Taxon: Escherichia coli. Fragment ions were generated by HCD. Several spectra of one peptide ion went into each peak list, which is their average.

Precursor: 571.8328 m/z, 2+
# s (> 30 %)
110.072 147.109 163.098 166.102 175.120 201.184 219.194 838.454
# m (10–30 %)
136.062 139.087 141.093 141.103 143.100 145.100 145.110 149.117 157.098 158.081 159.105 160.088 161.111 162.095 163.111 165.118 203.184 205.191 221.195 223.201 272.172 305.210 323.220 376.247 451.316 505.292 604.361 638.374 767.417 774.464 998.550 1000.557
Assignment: [iTRAQ8plex]-AEVVAHGR (prob. 0.99)
Elemental formula: C42[13C]7H83N16[15N]O14; Calculated mass: 1141.6511 Da; Bond coverage: 5 of 7; Organism: Escherichia coli; Residues whose order the peaks leave open: V4-A5, H6-G7
What each peak is:
Imm-H	110.072
y1+	175.120
b1+	376.247
whole tag	305.210
y7+	767.417
b2+	505.292
b5+	774.464
y6+	638.374
b3+	604.361